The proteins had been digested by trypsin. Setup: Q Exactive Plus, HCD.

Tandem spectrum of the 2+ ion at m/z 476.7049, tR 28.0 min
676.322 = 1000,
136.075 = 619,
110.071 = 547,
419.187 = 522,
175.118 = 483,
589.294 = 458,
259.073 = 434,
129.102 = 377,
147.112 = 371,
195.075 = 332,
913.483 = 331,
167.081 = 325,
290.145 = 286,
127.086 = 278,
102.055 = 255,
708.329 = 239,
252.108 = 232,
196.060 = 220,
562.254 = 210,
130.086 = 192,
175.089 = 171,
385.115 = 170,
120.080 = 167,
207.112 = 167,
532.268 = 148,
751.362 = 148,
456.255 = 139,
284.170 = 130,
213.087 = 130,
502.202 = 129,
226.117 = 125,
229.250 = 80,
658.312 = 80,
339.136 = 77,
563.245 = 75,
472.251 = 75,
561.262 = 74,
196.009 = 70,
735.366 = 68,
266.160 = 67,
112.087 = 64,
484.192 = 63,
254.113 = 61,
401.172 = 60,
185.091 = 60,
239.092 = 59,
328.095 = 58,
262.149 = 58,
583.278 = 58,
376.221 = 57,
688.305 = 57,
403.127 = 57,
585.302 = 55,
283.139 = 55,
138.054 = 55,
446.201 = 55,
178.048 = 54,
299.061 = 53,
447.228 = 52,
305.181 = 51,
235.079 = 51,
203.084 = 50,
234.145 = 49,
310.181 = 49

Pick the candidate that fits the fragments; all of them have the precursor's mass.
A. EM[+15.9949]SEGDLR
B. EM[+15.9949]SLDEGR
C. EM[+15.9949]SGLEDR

The answer is EM[+15.9949]SGLEDR, option C.

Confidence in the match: near certain
Peaks accounted for: 175.12 is y_1; 290.15 is y_2; 419.19 is y_3; 532.27 is y_4; 589.29 is y_5; 676.32 is y_6; 401.17 is y_3-H2O; 658.31 is y_6-H2O; 213.09 is b_2-CH4SO; 259.07 is b_2-H2O; 403.13 is b_4-H2O; 102.06 is a_1; 112.09 is R-NH3 immonium